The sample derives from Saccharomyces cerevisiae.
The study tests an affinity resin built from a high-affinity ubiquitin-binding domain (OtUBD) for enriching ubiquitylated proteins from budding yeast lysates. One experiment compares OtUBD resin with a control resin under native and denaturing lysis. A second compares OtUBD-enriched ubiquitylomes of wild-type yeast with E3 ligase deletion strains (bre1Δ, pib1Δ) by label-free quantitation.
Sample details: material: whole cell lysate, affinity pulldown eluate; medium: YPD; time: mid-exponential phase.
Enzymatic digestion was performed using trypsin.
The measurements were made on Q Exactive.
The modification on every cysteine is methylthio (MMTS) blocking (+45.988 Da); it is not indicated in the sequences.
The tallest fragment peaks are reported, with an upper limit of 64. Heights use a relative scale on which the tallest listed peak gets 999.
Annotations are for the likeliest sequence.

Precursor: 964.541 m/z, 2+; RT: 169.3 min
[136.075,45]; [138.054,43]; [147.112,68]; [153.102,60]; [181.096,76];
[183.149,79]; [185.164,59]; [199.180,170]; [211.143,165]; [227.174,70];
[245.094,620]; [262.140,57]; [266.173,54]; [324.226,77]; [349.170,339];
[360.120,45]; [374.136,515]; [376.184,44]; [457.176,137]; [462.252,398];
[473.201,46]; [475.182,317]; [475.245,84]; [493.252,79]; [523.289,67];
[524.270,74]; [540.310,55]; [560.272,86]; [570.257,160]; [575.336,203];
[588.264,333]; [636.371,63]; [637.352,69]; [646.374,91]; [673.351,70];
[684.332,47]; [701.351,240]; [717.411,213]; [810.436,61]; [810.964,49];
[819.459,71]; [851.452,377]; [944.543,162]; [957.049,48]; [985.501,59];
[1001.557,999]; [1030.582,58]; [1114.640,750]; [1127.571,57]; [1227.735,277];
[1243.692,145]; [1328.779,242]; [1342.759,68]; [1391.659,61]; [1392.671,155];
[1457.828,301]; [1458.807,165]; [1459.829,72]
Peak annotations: 147.112 (y(1) +K) | 262.140 (y(2) +D) | 349.170 (y(3) +S) | 462.252 (y(4) +L) | 575.336 (y(5) +I) | 646.374 (y(6) +A) | 717.411 (y(7) +A) | 944.543 (y(9) +NI) | 1001.557 (y(10) +G) | 1114.640 (y(11) +I) | 1227.735 (y(12) +L) | 1328.779 (y(13) +T) | 1457.828 (y(14) +E) | 851.452 (y(16)²⁺ +PM[+15.9949]) | 227.174 (b(2) +II) | 324.226 (b(3) +P) | 701.351 (b(6) +M[+15.9949]ET) | 819.459 (y(16)-CH4SO²⁺) | 637.352 (b(6)-CH4SO) | 199.180 (a(2)) | 183.149 (IP-CO internal) | 211.143 (IP internal) | 245.094 (PM[+15.9949] internal) | 374.136 (PM[+15.9949]E internal) | 475.182 (PM[+15.9949]ET internal) | 588.264 (PM[+15.9949]ETL internal)
Proposed peptide: IIPM[+15.9949]ETLIGNIAAILSDK
ID confidence: very strong
Next best: none close
Theoretical neutral mass: 1927.0700 Da | Share of listed intensity explained: 75% | Cleavages seen: 15 of 17 | Organism: Saccharomyces cerevisiae | Observed mass: 1927.067 Da | Order taken from the database: N10-I11